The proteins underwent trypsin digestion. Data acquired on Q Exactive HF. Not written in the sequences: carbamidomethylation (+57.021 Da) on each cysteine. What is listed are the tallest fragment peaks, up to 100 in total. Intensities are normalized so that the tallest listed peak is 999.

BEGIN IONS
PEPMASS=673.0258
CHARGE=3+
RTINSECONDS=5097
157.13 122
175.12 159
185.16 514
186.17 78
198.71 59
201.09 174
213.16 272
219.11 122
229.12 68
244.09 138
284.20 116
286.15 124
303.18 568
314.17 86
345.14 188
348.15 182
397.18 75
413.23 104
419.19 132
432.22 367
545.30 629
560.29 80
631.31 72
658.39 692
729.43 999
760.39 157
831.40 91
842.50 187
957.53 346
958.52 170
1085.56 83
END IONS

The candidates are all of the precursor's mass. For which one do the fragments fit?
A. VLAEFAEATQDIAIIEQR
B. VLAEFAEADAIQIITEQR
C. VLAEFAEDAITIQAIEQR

Select A (VLAEFAEATQDIAIIEQR).

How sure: 0.99
Fragment ions:
175.12	y1
303.18	y2
432.22	y3
545.30	y4
658.39	y5
729.43	y6
842.50	y7
957.53	y8
213.16	b2
284.20	b3
760.39	b7
286.15	y2-NH3
201.09	AE internal
219.11	FA internal
244.09	QD internal
314.17	LAE internal
348.15	AEF internal
419.19	AEFA internal